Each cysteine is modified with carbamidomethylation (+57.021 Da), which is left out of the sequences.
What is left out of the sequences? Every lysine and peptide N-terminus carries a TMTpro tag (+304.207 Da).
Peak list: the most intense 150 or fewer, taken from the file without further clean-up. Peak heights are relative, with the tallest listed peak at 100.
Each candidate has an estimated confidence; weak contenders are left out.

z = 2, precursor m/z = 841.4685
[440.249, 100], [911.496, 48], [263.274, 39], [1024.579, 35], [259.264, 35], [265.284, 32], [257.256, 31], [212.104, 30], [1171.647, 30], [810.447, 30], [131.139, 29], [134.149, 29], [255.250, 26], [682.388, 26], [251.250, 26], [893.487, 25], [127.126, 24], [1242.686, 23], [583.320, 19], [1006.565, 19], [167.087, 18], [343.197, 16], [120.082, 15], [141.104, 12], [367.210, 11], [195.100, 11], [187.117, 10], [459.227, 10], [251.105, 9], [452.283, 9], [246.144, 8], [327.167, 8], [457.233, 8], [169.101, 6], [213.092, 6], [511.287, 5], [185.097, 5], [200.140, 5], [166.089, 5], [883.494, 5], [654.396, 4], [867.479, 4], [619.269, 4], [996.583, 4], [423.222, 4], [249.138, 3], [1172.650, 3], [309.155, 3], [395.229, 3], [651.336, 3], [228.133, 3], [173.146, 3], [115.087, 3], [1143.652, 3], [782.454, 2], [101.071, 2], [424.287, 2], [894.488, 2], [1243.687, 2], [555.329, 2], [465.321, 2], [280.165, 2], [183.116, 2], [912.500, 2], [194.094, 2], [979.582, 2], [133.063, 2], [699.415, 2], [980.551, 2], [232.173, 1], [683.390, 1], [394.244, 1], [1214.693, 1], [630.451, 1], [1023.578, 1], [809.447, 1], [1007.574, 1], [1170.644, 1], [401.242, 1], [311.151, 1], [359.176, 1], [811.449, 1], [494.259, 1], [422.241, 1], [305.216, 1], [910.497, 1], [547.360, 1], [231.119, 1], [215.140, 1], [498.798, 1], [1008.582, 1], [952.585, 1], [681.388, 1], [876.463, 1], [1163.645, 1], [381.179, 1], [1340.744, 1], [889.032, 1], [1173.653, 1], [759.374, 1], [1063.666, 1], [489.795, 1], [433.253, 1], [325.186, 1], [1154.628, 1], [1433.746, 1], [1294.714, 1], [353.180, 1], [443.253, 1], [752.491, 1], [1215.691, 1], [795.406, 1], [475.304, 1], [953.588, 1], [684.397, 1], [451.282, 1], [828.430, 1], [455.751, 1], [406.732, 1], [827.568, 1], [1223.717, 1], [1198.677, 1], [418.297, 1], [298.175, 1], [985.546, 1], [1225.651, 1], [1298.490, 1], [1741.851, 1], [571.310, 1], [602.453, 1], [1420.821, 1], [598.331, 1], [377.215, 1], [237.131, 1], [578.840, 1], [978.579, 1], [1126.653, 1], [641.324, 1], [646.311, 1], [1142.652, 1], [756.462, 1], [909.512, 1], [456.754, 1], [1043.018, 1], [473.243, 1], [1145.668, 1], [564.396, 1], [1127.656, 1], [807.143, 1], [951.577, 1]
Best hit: FMVQTIFAPPNI 99%
Molecular formula: C74[13C]7H125N15[15N]2O19S
Error: -0.6 ppm
Cleavages seen: 10 of 11
Peptide ends: one end was not made by the enzyme
Interpreted peaks: 246.144 = y2 +NI; 343.197 = y3 +P; 440.249 = y4 +P; 511.287 = y5 +A; 452.283 = b1 +F; 583.320 = b2 +M; 682.388 = b3 +V; 810.447 = b4 +Q; 911.496 = b5 +T; 1024.579 = b6 +I; 1171.647 = b7 +F; 1242.686 = b8 +A; 228.133 = y2-H2O; 325.186 = y3-H2O; 422.241 = y4-H2O; 423.222 = y4-NH3; 494.259 = y5-NH3; 641.324 = y6-NH3; 893.487 = b5-H2O; 1006.565 = b6-H2O; 1154.628 = b7-NH3; 1225.651 = b8-NH3; 424.287 = a1; 555.329 = a2; 654.396 = a3; 782.454 = a4; 996.583 = a6; 1143.652 = a7; 1214.693 = a8; 212.104 = internal PN; 215.140 = internal TI; 309.155 = internal PPN; 359.176 = internal MVQ; 101.071 = immonium Q; 120.082 = immonium F; 305.216 = whole tag; 127.126 = reporter; 131.139 = reporter; 134.149 = reporter; 683.390 = b3 isotope; 684.397 = b3 2nd isotope; 811.449 = b4 isotope; 894.488 = b5-H2O isotope; 912.500 = b5 isotope; 1007.574 = b6-H2O isotope; 1008.582 = b6-H2O 2nd isotope; 1172.650 = b7 isotope; 1173.653 = b7 2nd isotope; 1215.691 = a8 isotope; 1243.687 = b8 isotope

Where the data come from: Derived from Cricetulus griseus. Protease for the digest: trypsin. The measurements were made on timsTOF Pro.